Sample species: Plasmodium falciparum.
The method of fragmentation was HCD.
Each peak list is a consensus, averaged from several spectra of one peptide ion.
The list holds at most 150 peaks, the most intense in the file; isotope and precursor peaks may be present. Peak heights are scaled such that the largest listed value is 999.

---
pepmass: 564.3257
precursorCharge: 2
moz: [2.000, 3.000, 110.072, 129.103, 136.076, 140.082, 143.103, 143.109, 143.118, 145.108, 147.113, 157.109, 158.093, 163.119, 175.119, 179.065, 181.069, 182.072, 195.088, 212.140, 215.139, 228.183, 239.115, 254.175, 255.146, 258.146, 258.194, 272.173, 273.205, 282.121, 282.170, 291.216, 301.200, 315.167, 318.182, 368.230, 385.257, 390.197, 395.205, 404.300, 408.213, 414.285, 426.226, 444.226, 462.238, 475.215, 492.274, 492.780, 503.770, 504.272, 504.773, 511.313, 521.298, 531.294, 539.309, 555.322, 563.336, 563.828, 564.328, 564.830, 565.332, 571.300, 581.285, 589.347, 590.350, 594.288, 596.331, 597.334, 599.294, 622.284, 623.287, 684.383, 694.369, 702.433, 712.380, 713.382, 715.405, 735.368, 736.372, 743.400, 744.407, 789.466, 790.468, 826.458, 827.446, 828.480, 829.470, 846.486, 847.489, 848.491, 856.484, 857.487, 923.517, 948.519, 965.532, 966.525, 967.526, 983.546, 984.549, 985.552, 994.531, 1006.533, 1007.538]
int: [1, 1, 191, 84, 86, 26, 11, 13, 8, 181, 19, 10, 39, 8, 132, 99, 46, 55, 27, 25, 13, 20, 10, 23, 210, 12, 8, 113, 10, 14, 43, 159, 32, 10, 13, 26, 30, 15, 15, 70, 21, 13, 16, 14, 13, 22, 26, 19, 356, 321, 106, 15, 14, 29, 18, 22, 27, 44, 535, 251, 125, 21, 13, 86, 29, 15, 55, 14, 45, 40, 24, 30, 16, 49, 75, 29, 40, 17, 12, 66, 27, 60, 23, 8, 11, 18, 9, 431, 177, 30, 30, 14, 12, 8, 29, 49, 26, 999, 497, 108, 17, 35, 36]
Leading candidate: [iTRAQ4plex]-HGSLGFLPR 99%
Mods: an iTRAQ 4-plex tag on the N-terminus | Monoisotopic mass: 1126.6369 Da | Share of listed intensity explained: 44%
Peak labels: 110.072 immonium H; 145.108 intact tag; 157.109 y1-H2O; 158.093 y1-NH3; 175.119 y1; 254.175 a1; 255.146 y2-NH3; 258.146 int. GSL; 272.173 y2; 282.170 b1; 315.167 int. GSLG; 318.182 int. LGF; 368.230 y3-NH3; 385.257 y3; 408.213 b3-H2O; 426.226 b3; 511.313 a4; 521.298 b4-H2O; 539.309 b4; 555.322 precursor-H2O^2; 564.328 precursor^2; 564.830 precursor^2+i; 565.332 precursor^2+2i; 589.347 y5; 590.350 y5+i; 596.331 b5; 597.334 b5+i; 702.433 y6; 715.405 a6; 743.400 b6; 744.407 b6+i; 789.466 y7; 790.468 y7+i; 828.480 y8-H2O; 829.470 y8-H2O+i; 846.486 y8; 847.489 y8+i; 848.491 y8+2i; 856.484 b7; 857.487 b7+i